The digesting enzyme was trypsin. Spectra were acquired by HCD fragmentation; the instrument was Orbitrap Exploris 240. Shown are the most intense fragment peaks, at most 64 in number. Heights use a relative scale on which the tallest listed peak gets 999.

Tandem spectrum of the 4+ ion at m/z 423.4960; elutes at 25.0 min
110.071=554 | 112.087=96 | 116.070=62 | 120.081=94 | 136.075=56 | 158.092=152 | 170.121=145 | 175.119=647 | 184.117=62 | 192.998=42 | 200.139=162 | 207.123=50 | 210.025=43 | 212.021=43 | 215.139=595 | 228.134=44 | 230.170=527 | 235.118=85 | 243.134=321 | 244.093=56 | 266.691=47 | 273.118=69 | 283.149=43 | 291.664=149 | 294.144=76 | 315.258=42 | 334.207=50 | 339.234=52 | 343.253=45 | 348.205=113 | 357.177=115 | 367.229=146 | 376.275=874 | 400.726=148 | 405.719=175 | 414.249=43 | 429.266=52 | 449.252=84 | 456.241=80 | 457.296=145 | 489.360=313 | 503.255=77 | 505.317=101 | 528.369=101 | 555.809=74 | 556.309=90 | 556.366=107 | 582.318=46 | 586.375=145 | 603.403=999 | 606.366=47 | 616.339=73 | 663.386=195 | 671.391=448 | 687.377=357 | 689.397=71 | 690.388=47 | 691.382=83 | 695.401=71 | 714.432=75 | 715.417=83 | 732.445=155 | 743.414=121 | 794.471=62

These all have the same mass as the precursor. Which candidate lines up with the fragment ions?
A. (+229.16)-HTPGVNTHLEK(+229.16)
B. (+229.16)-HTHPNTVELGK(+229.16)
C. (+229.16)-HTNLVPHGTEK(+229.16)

Answer: C

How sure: 99%
Peak labels: H immonium at 110.07, b1++ at 184.12, tag ion at 230.17, b3-NH3++ at 283.15, b3++ at 291.66, a1 at 339.23, b4++ at 348.21, b1 at 367.23, y1 at 376.28, y5++ at 400.73, y6++ at 449.25, y2 at 505.32, b3 at 582.32, y3 at 606.37, y4 at 663.39, b4 at 695.40, b5 at 794.47